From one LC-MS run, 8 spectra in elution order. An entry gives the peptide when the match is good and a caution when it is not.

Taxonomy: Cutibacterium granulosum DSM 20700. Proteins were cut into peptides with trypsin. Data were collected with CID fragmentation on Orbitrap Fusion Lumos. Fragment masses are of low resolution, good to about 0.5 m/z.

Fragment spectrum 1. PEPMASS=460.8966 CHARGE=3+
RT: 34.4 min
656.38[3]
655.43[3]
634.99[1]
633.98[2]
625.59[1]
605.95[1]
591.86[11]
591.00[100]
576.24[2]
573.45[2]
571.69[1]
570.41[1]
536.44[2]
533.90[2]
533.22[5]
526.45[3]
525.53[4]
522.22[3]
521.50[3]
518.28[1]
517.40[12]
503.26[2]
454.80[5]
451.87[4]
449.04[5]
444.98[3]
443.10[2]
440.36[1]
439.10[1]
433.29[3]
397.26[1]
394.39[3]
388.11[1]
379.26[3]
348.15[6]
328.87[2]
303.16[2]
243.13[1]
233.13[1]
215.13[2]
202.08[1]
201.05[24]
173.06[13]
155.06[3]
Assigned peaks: a2 (173.06); b2 (201.05); y5^2 (328.87); b3 (348.15); y6^2 (379.26); y8^2 (517.40); y9^2 (591.00); y10^2 (655.43)
Likeliest peptide: AEFIYTMHNVR
Conf.: 99%

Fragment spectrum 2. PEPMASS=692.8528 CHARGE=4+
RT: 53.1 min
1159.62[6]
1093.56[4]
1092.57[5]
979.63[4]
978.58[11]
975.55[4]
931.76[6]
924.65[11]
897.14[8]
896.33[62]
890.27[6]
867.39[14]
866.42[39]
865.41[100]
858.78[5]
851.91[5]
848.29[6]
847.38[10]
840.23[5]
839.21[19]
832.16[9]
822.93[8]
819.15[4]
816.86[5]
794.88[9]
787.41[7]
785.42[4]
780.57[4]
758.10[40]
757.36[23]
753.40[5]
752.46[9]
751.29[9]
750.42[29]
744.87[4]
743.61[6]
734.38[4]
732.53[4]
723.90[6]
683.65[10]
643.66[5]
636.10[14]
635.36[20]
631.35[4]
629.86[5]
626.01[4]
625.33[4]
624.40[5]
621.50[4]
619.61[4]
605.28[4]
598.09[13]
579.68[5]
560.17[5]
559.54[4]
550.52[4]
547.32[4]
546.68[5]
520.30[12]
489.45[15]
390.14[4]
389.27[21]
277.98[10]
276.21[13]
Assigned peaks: y2 (276.21); y3 (389.27); y3 isotope (390.14); y4 (520.30); b17^3 (598.09); y5 (635.36); y6 (750.42); y6 isotope (751.29); b15^2 (757.36); b23^3 (832.16); b16^2 (839.21); y7-H2O (847.38); y7-H2O isotope (848.29); y7 (865.41); y7 isotope (866.42); b17^2 (896.33); y8 (978.58); y8 isotope (979.63); y9 (1092.57); y9 isotope (1093.56)
Likeliest peptide: TGQPANRPHTLAVGLYNLDDDMLTR
Conf.: 90%

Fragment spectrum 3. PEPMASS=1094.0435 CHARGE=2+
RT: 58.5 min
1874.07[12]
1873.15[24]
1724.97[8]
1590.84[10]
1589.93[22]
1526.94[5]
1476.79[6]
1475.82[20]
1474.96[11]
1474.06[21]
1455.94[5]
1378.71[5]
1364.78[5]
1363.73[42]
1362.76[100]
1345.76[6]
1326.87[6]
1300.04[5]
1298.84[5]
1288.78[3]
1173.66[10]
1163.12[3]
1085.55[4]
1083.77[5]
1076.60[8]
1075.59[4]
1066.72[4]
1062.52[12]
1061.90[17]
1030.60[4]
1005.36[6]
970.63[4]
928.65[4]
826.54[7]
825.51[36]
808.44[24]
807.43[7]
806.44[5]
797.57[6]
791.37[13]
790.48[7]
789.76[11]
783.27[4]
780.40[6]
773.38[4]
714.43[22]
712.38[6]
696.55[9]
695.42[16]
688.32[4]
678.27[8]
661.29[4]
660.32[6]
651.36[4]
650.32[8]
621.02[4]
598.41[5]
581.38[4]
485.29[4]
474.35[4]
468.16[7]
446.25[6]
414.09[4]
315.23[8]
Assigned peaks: y3 (315.23); y4 (446.25); b5-NH3 (468.16); b5 (485.29); b6-NH3 (581.38); b6 (598.41); b7-NH3 (695.42); b7-NH3 isotope (696.55); b7 (712.38); y8-NH3 (773.38); y8 (790.48); a8 (797.57); b8-H2O (807.43); b8-NH3 (808.44); b8 (825.51); b8 isotope (826.54); b12 (1326.87); y13-NH3 (1345.76); y13 (1362.76); y13 isotope (1363.73); y14 (1475.82); y14 isotope (1476.79); y15 (1589.93); y15 isotope (1590.84); b17-NH3 (1724.97); b18 (1873.15); b18 isotope (1874.07)
Likeliest peptide: AGLNEINLPEM[Oxidation]QAGSSIMPAK
Conf.: 80%
Other candidates: AGLNEINLPEMQAGSSIM[Oxidation]PAK (10%)
Localization is not certain.

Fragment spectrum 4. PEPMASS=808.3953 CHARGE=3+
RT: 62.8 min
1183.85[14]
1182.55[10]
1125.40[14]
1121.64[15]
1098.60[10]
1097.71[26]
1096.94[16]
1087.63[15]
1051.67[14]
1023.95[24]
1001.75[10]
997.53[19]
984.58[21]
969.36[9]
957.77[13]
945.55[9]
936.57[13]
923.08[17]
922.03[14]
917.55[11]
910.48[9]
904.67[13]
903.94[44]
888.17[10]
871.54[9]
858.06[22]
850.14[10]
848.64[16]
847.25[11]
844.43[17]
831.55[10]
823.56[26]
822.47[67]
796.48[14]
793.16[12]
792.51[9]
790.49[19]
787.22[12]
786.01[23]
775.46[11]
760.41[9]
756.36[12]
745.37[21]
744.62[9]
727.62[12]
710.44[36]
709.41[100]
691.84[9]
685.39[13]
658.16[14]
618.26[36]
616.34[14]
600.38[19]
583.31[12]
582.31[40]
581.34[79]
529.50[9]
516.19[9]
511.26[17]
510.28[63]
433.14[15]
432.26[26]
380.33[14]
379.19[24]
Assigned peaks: y3 (379.19); y4 (510.28); y4 isotope (511.26); y5 (581.34); y5 isotope (582.31); b7 (618.26); y6 (709.41); y6 isotope (710.44); b16-H2O^2 (792.51); y7 (822.47); y7 isotope (823.56); b17^2 (858.06); y16^2 (903.94); y8-H2O (917.55); b18^2 (922.03); b19^2 (957.77); y18^2 (997.53); y10 (1121.64)
Likeliest peptide: SGPSTGMPTKTEQADLLQAMFGR
Conf.: 99%

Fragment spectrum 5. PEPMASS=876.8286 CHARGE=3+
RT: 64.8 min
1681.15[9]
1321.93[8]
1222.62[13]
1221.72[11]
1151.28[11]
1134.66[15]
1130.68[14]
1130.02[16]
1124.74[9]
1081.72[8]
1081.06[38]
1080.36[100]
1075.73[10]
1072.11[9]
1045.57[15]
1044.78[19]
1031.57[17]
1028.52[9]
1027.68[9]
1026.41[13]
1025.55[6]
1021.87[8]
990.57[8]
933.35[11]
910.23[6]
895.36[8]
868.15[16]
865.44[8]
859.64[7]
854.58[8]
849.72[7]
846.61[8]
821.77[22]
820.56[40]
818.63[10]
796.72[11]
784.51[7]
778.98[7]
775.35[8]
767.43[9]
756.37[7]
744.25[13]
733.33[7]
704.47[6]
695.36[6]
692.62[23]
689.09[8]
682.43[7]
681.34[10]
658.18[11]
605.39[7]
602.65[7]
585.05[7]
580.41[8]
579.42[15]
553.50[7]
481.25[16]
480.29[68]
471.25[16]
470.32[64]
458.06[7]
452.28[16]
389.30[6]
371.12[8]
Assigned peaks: b3 (371.12); b4-H2O (452.28); b4 (470.32); b4 isotope (471.25); y4 (480.29); y4 isotope (481.25); y5 (579.42); b14-H2O^2 (695.36); b14^2 (704.47); y16^2 (775.35); y8 (820.56); y18^2 (854.58); y10 (990.57); b22^2 (1025.55); y22^2 (1031.57); y23^2 (1080.36); y24^2 (1130.02); y12 (1134.66); y13 (1221.72)
Likeliest peptide: LEKVPGLALTGAWASGSGIGALVPHAR
Conf.: 99%

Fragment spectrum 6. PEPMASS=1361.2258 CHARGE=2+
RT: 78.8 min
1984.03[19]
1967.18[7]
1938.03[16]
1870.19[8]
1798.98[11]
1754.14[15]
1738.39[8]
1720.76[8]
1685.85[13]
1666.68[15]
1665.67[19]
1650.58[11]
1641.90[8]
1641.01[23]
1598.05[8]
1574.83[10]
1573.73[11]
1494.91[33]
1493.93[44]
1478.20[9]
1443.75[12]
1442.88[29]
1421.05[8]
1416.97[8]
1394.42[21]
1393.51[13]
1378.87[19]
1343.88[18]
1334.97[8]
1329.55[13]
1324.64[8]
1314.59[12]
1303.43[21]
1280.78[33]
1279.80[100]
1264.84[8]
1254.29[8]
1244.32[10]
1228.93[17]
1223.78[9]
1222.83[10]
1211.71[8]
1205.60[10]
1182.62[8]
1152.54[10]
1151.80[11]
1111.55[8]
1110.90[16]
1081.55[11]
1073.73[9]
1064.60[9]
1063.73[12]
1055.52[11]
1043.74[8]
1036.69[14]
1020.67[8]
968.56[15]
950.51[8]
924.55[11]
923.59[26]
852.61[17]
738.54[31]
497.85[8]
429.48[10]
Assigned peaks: y4 (429.48); y7 (738.54); y8 (852.61); y9 (923.59); y9 isotope (924.55); b9-H2O (950.51); b9 (968.56); y10 (1036.69); b10-H2O (1063.73); b10 (1081.55); y11 (1151.80); b11-NH3 (1211.71); y12 (1222.83); y12 isotope (1223.78); b11 (1228.93); y13 (1279.80); y13 isotope (1280.78); b12 (1343.88); y14 (1378.87); b13 (1442.88); b13 isotope (1443.75); y15 (1493.93); y15 isotope (1494.91); y16 (1641.01); y16 isotope (1641.90); b16 (1685.85); y17 (1754.14); b17 (1798.98); b18 (1870.19); b19-NH3 (1967.18); b19 (1984.03)
Likeliest peptide: EALAIVQNELFDVGADIANPLVANPK
Conf.: 99%

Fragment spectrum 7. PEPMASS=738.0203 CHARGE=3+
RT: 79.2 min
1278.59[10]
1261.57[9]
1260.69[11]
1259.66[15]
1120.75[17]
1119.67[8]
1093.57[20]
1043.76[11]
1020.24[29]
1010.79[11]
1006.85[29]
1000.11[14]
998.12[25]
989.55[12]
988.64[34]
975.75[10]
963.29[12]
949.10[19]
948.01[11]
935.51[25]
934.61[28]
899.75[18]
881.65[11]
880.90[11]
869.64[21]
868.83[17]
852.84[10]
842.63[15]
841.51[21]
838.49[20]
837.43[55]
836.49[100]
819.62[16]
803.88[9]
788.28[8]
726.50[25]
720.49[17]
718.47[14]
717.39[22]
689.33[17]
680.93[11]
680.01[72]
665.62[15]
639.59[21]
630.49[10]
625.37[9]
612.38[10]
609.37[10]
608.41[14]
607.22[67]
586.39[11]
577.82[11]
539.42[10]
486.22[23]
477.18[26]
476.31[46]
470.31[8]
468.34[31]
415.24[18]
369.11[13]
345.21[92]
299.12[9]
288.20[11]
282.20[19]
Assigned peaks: b3-H2O (282.20); y2 (288.20); y3 (345.21); b4 (415.24); y8^2 or b5-H2O (468.34); y4 (476.31); b5 (486.22); y5 (607.22); y5 isotope (608.41); b12-H2O^2 (630.49); b12^2 (639.59); b13-H2O^2 (680.01); y6-H2O (717.39); y6-H2O isotope (718.47); y7 (836.49); y7 isotope (837.43); b8 (841.51); b8 isotope (842.63); b16^2 (868.83); y16^2 (899.75); b17^2 (934.61); y8 (935.51); b18^2 (963.29); b9 (988.64); b9 isotope (989.55); y10 (1093.57); b10 (1119.67)
Likeliest peptide: VTVDAPEEFMGTVTQMMGLR
Conf.: 99%

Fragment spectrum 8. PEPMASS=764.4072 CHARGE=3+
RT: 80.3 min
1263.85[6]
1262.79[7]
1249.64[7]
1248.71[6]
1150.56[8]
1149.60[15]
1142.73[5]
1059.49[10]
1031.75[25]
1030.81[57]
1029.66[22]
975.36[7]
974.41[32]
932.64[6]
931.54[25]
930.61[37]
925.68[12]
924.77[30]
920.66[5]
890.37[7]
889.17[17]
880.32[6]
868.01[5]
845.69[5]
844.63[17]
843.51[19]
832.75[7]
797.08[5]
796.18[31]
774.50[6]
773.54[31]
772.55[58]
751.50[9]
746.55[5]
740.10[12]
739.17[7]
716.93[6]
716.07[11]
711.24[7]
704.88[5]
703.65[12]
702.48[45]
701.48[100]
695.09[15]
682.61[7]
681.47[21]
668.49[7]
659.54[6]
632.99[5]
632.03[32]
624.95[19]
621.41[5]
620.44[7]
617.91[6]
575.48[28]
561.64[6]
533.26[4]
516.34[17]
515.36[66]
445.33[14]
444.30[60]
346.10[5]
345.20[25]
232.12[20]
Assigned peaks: y2 (232.12); y3 (345.20); y4 (444.30); y4 isotope (445.33); y5 (515.36); y5 isotope (516.34); b10^2 (575.48); b11^2 (632.03); b12^2 (681.47); y6 (701.48); y6 isotope (702.48); b13-H2O^2 (716.07); b14-H2O^2 (751.50); y7 (772.55); y7 isotope (773.54); b15^2 (796.18); y8 (843.51); b16^2 (889.17); b17^2 (924.77); y9 (930.61); y9 isotope (931.54); b18^2 (974.41); y10 (1029.66); b19^2 (1030.81); b20^2 (1059.49); y11 (1142.73); b10 (1149.60); b10 isotope (1150.56); b11 (1262.79); b11 isotope (1263.85)
Likeliest peptide: IPDEETVHDLIVSAAWAVLGR
Conf.: 99%